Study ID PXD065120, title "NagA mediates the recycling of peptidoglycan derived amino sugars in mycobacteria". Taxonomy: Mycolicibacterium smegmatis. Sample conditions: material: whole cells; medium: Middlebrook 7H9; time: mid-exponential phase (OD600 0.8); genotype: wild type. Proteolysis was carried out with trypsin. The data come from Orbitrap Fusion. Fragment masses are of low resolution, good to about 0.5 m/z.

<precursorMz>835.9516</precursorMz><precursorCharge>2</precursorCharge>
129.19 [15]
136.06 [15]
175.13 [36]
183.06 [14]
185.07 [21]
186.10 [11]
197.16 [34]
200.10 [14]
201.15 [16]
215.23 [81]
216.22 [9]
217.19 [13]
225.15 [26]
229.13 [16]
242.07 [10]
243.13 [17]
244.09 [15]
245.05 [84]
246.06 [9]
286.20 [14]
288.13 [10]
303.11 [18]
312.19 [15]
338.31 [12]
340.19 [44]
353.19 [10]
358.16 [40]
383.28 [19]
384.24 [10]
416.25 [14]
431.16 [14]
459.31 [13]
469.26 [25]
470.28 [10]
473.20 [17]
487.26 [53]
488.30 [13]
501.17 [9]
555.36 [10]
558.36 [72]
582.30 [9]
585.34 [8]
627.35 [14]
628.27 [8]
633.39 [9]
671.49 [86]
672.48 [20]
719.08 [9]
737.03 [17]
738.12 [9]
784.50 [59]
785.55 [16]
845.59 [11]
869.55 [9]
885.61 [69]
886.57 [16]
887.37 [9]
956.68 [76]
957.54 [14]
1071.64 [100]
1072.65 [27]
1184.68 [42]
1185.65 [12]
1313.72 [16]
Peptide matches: {"EIDELDATIIAAIQR": "almost certain, 99%"}
PTMs: none
Elemental formula: C72H123N19O26
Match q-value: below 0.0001
Source protein: Intracellular chorismate mutase (MSMEG_5536, A0R3N5)
Position in protein: 33-47
Organism: Mycolicibacterium smegmatis
Observed mass: 1669.889 Da
Order not shown by the fragments: E1-I2
Fragment assignments:
129.19 [15] "unassigned"
136.06 [15] "unassigned"
175.13 [36] "y1"
183.06 [14] "unassigned"
185.07 [21] "unassigned"
186.10 [11] "unassigned"
197.16 [34] "unassigned"
200.10 [14] "unassigned"
201.15 [16] "unassigned"
215.23 [81] "a2"
216.22 [9] "unassigned"
217.19 [13] "unassigned"
225.15 [26] "b2-H2O"
229.13 [16] "unassigned"
242.07 [10] "unassigned"
243.13 [17] "b2"
244.09 [15] "unassigned"
245.05 [84] "unassigned"
246.06 [9] "unassigned"
286.20 [14] "y2-NH3"
288.13 [10] "unassigned"
303.11 [18] "y2"
312.19 [15] "unassigned"
338.31 [12] "unassigned"
340.19 [44] "b3-H2O"
353.19 [10] "unassigned"
358.16 [40] "b3"
383.28 [19] "unassigned"
384.24 [10] "unassigned"
416.25 [14] "y3"
431.16 [14] "unassigned"
459.31 [13] "a4"
469.26 [25] "y4-H2O or b4-H2O"
470.28 [10] "unassigned"
473.20 [17] "unassigned"
487.26 [53] "b4 or y4"
488.30 [13] "unassigned"
501.17 [9] "unassigned"
555.36 [10] "unassigned"
558.36 [72] "y5"
582.30 [9] "b5-H2O"
585.34 [8] "unassigned"
627.35 [14] "unassigned"
628.27 [8] "unassigned"
633.39 [9] "unassigned"
671.49 [86] "y6"
672.48 [20] "y6 M+1"
719.08 [9] "unassigned"
737.03 [17] "unassigned"
738.12 [9] "unassigned"
784.50 [59] "y7"
785.55 [16] "y7 M+1"
845.59 [11] "unassigned"
869.55 [9] "unassigned"
885.61 [69] "y8"
886.57 [16] "y8 M+1"
887.37 [9] "unassigned"
956.68 [76] "y9"
957.54 [14] "y9 M+1"
1071.64 [100] "y10"
1072.65 [27] "y10 M+1"
1184.68 [42] "y11"
1185.65 [12] "y11 M+1"
1313.72 [16] "y12"